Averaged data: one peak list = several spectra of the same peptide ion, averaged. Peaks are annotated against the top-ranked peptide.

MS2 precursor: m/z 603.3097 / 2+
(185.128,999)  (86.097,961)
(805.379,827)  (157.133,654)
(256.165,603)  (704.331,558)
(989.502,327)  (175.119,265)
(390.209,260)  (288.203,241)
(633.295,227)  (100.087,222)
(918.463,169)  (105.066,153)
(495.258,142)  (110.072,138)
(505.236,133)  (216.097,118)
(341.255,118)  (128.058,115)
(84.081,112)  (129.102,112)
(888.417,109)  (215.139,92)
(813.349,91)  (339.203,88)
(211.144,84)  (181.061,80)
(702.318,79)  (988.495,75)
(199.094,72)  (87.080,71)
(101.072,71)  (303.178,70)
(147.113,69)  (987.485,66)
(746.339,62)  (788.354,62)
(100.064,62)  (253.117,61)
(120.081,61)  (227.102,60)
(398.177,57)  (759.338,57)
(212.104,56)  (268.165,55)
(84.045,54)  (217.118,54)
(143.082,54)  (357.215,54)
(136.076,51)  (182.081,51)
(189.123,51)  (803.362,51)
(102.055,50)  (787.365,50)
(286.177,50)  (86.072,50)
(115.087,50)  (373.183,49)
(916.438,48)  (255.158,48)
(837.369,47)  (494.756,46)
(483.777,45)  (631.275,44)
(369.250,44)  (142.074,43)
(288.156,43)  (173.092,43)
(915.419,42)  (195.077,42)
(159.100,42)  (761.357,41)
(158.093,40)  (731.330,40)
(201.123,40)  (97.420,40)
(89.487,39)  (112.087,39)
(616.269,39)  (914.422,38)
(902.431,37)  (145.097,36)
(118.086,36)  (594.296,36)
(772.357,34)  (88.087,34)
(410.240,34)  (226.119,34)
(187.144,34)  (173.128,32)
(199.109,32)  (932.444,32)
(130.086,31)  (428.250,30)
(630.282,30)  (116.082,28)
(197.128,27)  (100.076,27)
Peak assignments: imm(Q-NH3) 84.045, imm(L/I) 86.097, imm(Q) 101.072, imm(R-NH3) 112.087, int. AA-CO 115.087, int. AA 143.082, int. TA-CO 145.097, a2 157.133, y1-NH3 158.093, int. TA 173.092, y1 175.119, b2 185.128, int. AI[+31.9898]-CO 189.123, int. SQ 216.097, int. AI[+31.9898] 217.118, b3 256.165, int. AAI[+31.9898] 288.156, y2 303.178, y3-NH3 373.183, y3 390.209, y4 505.236, y5-NH3 616.269, y5 633.295, y6 704.331, y7-H2O 787.365, y7-NH3 788.354, y7 805.379, y8-H2O 932.444
Suggested sequence: LAAI[+31.9898]TAQDSQR, 0.99
PTMs: dioxidation on I4; Chemical formula: C48H84N16O20; Theoretical neutral mass: 1204.6048 Da; Bond coverage: 9 of 10; Source protein: 5-methyltetrahydropteroyltriglutamate--homocysteine methyltransferase (metE, P25665); Species: Escherichia coli; Residues the ladder does not order: L1-A2

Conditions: The sample comes from Escherichia coli. Fragmentation by HCD.